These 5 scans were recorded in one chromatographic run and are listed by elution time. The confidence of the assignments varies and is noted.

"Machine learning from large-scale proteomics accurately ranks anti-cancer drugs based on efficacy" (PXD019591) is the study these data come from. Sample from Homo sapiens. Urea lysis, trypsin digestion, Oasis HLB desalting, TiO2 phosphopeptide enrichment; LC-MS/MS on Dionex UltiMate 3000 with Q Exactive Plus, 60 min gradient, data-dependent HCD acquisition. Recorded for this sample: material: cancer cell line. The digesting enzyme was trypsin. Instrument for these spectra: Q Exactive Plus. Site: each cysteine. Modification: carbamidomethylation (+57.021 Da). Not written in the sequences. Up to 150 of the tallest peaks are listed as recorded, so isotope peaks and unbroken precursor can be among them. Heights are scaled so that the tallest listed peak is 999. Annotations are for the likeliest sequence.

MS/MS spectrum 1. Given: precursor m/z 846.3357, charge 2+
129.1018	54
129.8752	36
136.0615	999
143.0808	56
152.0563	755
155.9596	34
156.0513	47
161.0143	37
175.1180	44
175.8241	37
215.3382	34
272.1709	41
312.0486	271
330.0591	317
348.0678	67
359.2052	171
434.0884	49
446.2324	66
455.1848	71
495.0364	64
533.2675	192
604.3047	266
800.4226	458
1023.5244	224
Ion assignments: 175.1180 y1, 359.2052 y3, 446.2324 y4, 533.2675 y5, 604.3047 y6, 800.4226 y8, 143.0808 b2, 1023.5244 y11-H3PO4
Shortlist:
1) AASSSS[Phospho]PGS[Phospho]PVASSPSR, probability 40%
2) AASSS[Phospho]SPGS[Phospho]PVASSPSR, probability 25%
3) AAS[Phospho]SSSPGS[Phospho]PVASSPSR, probability 15%
4) AASS[Phospho]SSPGS[Phospho]PVASSPSR, probability 15%
Source protein: Golgi-specific brefeldin A-resistance guanine nucleotide exchange factor 1 (GBF1, Q92538)
Taxon: Homo sapiens

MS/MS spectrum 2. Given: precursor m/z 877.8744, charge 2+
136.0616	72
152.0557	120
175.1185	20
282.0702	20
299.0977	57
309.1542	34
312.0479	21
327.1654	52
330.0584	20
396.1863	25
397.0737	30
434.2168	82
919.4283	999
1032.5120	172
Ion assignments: 175.1185 y1, 434.2168 y3, 919.4283 y8, 1032.5120 y9, 397.0737 b3, 299.0977 b3-H3PO4, 309.1542 internal-PTQ-H2O, 327.1654 internal-PTQ
Shortlist:
1) NDS[Phospho]PTQIPVSSDVCR, probability 90%
Modified residues: phosphorylation on S3
Precursor mass error: +0.0 ppm
Share of listed intensity explained: 84%
Cleavages seen: 5 of 14
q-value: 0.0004
Source protein: TBC1 domain family member 15 (TBC1D15, Q8TC07)
Taxon: Homo sapiens
Residues the ladder does not order: N1-S3, P4-Q6, P8-D12, V13-C14

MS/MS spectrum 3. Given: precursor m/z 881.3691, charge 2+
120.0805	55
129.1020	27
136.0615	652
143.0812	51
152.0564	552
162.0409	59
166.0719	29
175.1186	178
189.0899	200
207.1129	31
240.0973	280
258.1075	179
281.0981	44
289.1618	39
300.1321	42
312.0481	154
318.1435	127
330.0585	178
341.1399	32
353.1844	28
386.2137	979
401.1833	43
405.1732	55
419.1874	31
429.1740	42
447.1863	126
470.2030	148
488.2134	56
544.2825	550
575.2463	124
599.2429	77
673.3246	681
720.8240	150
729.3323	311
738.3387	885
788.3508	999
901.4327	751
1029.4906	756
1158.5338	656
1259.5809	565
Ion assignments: 175.1186 y1, 289.1618 y2, 386.2137 y3, 544.2825 y5, 673.3246 y6, 788.3508 y7, 901.4327 y8, 1029.4906 y9, 1158.5338 y10, 1259.5809 y11, 738.3387 y13-H3PO4(2+), 258.1075 b3-H3PO4, 405.1732 b4-H3PO4, 120.0805 imm F
Shortlist:
1) TSS[Phospho]FTEQLDEGTPNR, probability 95%
Modified residues: phosphorylation on S3
Precursor mass error: -1.0 ppm
Share of listed intensity explained: 67%
Cleavages seen: 10 of 14
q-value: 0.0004
Source protein: Golgin subfamily A member 4 (GOLGA4, Q13439)
Taxon: Homo sapiens
Residues the ladder does not order: T1-F4, G11-T12

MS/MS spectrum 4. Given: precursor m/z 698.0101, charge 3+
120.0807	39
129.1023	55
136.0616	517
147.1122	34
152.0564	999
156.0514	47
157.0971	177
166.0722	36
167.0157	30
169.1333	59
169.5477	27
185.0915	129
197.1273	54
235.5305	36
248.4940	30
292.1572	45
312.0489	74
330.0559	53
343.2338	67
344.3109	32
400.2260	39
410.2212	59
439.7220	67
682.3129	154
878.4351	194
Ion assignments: 147.1122 y1, 343.2338 y3, 682.3129 y6, 878.4351 y8, 439.7220 y8(2+), 185.0915 b2, 129.1023 y1-H2O, 410.2212 b9-H3PO4(2+), 157.0971 a2
Shortlist:
1) SPSGPVKS[Phospho]PPLSPVGTT[Phospho]PVK, probability 55%
2) SPS[Phospho]GPVKSPPLSPVGTT[Phospho]PVK, probability 15%
3) SPSGPVKS[Phospho]PPLSPVGT[Phospho]TPVK, probability 10%
4) SPSGPVKSPPLS[Phospho]PVGTT[Phospho]PVK, probability 5%

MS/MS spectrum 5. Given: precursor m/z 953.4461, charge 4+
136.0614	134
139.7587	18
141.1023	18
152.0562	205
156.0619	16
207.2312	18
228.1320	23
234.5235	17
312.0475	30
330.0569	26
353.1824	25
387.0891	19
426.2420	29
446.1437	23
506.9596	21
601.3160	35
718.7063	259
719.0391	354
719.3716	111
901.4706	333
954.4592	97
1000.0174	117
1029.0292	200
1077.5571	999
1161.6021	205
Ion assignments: 901.4706 y17(2+), 601.3160 y17(3+), 1029.0292 y20(2+), 1077.5571 y21(2+), 718.7063 y21(3+), 1161.6021 y23(2+), 353.1824 internal-PGPT, 719.0391 y21(3+) iso1, 719.3716 y21(3+) iso2
Shortlist:
1) GSGS[Phospho]STSLSTVGSEGDPAPGPTPACSASRPEPLPGPPIR, probability 10%
2) GSGSS[Phospho]TSLSTVGSEGDPAPGPTPACSASRPEPLPGPPIR, probability 10%
3) GSGSSTS[Phospho]LSTVGSEGDPAPGPTPACSASRPEPLPGPPIR, probability 10%
4) GSGSSTSLS[Phospho]TVGSEGDPAPGPTPACSASRPEPLPGPPIR, probability 10%